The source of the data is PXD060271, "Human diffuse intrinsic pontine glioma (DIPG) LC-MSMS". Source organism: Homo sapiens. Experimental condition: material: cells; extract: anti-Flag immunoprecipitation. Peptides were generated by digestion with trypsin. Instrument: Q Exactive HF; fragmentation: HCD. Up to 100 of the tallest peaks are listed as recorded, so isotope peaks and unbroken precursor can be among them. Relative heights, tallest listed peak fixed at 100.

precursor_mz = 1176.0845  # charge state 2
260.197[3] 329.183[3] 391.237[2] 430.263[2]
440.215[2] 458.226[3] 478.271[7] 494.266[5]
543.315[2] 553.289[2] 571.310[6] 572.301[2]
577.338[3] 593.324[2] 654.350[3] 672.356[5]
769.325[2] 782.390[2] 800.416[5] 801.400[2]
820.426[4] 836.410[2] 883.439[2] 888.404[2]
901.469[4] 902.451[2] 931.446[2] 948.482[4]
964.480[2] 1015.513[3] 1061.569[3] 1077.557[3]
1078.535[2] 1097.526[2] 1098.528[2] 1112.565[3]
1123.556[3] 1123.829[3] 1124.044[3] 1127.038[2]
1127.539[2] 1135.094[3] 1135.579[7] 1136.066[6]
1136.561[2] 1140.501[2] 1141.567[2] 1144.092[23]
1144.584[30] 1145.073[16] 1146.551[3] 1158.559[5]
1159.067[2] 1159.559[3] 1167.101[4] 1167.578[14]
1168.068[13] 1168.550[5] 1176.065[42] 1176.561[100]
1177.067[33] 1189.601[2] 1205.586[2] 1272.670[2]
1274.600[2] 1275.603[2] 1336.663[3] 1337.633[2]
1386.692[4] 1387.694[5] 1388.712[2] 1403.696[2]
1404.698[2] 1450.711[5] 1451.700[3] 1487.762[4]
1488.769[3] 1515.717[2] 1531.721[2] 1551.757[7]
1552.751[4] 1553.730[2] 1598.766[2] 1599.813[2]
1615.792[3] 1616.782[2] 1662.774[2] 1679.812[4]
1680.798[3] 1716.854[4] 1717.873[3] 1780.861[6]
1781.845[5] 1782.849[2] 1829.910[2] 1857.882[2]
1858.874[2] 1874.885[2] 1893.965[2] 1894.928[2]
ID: KAEELTQTNM(ox)QLQNEVSMLK 98%
Theoretical neutral mass: 2350.1508 Da
Matched intensity: 29%
Protein match: Cyclic AMP-responsive element-binding protein 5 (CREB5, Q02930)
Organism: Homo sapiens
Measured neutral mass: 2350.154 Da
Order not fixed by the main ion series: K1-E3, M10-Q11, N14-E15, L19-K20
Labelled peaks: y2 (260.197) | b3 (329.183) | y3 (391.237) | b4-H2O (440.215) | b4 (458.226) | y4 (478.271) | a5 (543.315) | b5-H2O (553.289) | b5 (571.310) | y5 (577.338) | b6-H2O (654.350) | b6 (672.356) | b7 (800.416) | y7 (820.426) | b8-H2O (883.439) | b8 (901.469) | y8-NH3 (931.446) | y8 (948.482) | b9 (1015.513) | y9 (1061.569) | precursor-CH4SO++ (1144.092) | precursor-NH3++ (1167.578) | y11-CH4SO (1272.670) | y11 (1336.663) | b12 (1403.696) | b12 13C (1404.698) | y12 (1450.711) | y13-CH4SO (1487.762) | y13-CH4SO 13C (1488.769) | b13 (1531.721) | y13 (1551.757) | y13 13C (1552.751) | y14-NH3 (1662.774) | y14 (1679.812) | y15-CH4SO (1716.854) | y15 (1780.861) | y16 (1893.965)